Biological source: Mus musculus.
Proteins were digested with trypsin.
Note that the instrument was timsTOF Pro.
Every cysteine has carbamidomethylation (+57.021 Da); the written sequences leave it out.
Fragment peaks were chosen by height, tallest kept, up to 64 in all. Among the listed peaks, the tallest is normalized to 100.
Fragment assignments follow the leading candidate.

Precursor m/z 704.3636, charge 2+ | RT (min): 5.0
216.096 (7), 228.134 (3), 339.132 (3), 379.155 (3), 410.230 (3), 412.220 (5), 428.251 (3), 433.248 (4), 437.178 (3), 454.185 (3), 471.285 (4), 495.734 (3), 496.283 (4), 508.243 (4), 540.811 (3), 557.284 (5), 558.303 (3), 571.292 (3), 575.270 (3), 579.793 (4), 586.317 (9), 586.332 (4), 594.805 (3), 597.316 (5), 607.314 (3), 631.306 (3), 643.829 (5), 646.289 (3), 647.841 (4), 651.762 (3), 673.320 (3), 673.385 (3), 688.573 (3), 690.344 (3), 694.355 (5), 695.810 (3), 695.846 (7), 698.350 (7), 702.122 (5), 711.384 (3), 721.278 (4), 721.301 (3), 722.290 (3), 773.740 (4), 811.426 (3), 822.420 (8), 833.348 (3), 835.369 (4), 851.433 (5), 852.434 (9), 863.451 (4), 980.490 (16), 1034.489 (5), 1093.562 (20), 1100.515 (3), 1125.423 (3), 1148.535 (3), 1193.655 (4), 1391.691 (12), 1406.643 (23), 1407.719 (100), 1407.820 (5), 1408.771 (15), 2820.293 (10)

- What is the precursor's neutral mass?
  The calculation (m/z − 1.00728) × 2 returns 1406.713 Da.

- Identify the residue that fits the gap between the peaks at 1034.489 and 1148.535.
  Peak-to-peak difference 114.046; matches asparagine (N), residue mass 114.043.

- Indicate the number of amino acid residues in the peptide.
  Peptide length = 12 residues.

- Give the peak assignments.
  y5 = 586.317 | y7 +HQ = 851.433 | y8 +E = 980.490 | y9 +L = 1093.562 | b2 +SQ = 216.096 | b4 +VL = 428.251 | b5 +E = 557.284 | b6 +H = 694.355 | b7 +Q = 822.420 | b9 +PD = 1034.489 | b10 +N = 1148.535 | b11²⁺ +I = 631.306 | precursor-NH3²⁺ = 695.846 | precursor = 1407.719

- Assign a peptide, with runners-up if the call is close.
  SQVLEHQPDNIK (99%)